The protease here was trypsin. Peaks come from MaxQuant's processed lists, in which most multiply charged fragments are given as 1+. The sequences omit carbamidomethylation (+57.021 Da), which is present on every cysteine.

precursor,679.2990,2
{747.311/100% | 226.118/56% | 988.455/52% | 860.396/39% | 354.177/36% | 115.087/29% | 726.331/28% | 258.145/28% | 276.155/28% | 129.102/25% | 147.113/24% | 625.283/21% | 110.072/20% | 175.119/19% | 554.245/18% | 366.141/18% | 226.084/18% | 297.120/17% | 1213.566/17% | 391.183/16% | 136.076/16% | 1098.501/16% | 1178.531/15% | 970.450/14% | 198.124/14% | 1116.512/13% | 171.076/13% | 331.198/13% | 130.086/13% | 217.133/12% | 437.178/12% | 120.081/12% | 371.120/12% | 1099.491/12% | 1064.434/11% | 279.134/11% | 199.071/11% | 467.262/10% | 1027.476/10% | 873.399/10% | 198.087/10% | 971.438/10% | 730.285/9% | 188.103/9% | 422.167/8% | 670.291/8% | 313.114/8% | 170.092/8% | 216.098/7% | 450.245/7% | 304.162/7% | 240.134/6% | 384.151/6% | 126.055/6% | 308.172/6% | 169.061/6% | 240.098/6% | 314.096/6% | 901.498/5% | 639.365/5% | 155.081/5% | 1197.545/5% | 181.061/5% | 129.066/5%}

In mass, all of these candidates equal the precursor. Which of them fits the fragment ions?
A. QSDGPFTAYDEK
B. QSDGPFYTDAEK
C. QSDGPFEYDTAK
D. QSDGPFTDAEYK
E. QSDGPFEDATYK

A. Matched b and y ions by option: 10 for A, 7 for B, 6 for C, 7 for D and 6 for E.

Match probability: 99%
Ion assignments: 726.331 = y6, 258.145 = y2-H2O, 276.155 = y2, 129.102 = y1-H2O, 147.113 = y1, 625.283 = y5, 554.245 = y4, 391.183 = y3, 136.076 = Y immonium, 970.450 = y8, 130.086 = y1-NH3, 120.081 = F immonium, 371.120 = b4-NH3, 1064.434 = b10-H2O, 199.071 = b2-NH3, 1027.476 = y9, 873.399 = y7, 198.087 = b2-H2O, 188.103 = a2, 670.291 = precursor-H2O²⁺, 313.114 = b3-H2O, 216.098 = b2, 314.096 = b3-NH3